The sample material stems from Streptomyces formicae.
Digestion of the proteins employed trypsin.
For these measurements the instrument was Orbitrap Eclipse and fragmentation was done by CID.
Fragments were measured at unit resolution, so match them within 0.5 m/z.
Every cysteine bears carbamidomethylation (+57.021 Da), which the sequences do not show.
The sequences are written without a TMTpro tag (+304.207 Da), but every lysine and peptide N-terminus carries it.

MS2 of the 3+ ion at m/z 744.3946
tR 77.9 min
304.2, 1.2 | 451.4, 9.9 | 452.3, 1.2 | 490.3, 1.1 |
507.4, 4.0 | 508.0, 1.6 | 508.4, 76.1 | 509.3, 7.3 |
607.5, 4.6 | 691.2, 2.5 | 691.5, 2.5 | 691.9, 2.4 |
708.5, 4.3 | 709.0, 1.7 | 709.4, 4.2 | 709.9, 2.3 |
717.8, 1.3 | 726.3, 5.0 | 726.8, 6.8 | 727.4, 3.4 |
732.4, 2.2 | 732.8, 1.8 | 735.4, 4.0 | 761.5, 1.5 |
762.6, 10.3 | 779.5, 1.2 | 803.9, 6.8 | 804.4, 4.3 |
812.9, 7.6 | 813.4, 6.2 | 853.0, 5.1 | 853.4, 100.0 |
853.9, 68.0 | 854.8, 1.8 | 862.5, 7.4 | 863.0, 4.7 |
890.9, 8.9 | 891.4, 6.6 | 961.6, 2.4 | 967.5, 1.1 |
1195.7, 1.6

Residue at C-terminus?
K, that is, lysine.

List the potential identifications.
- DAAFEELDGEAATVGK (high)

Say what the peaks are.
mz,ion
451.4,y1+
452.3,y1+ iso1
508.4,y2+
509.3,y2+ iso1
607.5,y3+
708.5,y4+
726.8,b11++
779.5,y5+
803.9,b13-H2O++
812.9,b13++
853.4,b14-H2O++
890.9,b15++
961.6,y7-H2O+
967.5,b6+
1195.7,b8+

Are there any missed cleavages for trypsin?
No missed cleavages.

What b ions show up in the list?
b6, b8, b11, b13 and b15.

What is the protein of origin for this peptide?
Uncharacterized protein (KY5_2359c, A0A291Q7B8), residues 33 to 48.